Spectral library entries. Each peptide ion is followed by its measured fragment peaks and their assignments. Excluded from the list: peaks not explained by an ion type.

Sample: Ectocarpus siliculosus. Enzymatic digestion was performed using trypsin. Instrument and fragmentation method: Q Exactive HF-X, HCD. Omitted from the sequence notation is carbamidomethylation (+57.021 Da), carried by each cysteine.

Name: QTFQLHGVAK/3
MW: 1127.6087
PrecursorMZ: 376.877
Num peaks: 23
84.045 33 immonium Q-NH3
84.081 58 immonium K-NH3
86.097 85 immonium L/I
101.072 15 a1+
110.072 37 immonium H
120.081 100 immonium F
129.103 87 y1-H2O+
130.087 47 y1-NH3+
147.113 53 y1+
200.140 6 y2-H2O+
218.150 18 y2+
256.153 19 y5++
312.696 11 y6++
368.213 34 y7-NH3++
369.191 8 b6-H2O++
370.873 21 prec-H2O+++
374.240 27 y4+
397.701 21 b7-H2O++
447.233 10 b8-H2O++
450.257 14 y8++
511.299 21 y5+
600.314 6 b5-H2O+
624.387 15 y6+
Match probability: 99%

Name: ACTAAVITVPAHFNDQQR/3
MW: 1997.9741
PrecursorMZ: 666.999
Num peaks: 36
143.118 5 int. AV-CO
171.113 5 int. AV
173.092 7 int. TA
175.119 8 y1+
185.165 6 int. VI-CO
197.128 9 int. VP
204.080 12 a2+
213.160 7 int. VI
215.139 5 int. IT
226.119 11 int. TAA-H2O
232.075 24 b2+
244.130 14 int. TAA
296.197 14 int. VIT-H2O
314.209 7 int. VIT
315.113 12 b3-H2O+
333.122 11 b3+
343.198 11 int. TAAV
386.149 8 b4-H2O+
404.156 6 b4+
431.237 10 y3+
472.718 16 y7++
556.764 64 y9++
606.298 13 y10++
656.821 7 y11++
660.304 9 y5+
713.364 23 y12++
762.896 9 y13++
798.419 7 y14++
833.936 6 y15++
884.461 5 y16++
944.430 10 y7+
1015.475 6 y8+
1112.521 100 y9+
1211.591 9 y10+
1312.643 15 y11+
1425.724 7 y12+
Match probability: 99%

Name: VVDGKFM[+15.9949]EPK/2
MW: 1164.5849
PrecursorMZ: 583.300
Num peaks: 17
84.081 64 immonium K-NH3
101.108 8 immonium K
120.081 9 immonium F
129.102 100 y1-H2O+
130.086 22 y1-NH3+
147.113 49 y1+
171.149 69 a2+
199.144 18 b2+
244.166 25 y2+
426.718 7 y7++
452.230 7 y8-CH4SO++
484.230 21 y8++
533.765 13 y9++
667.313 12 y5+
852.426 8 y7+
903.457 19 y8-CH4SO+
967.455 25 y8+
Match probability: 99%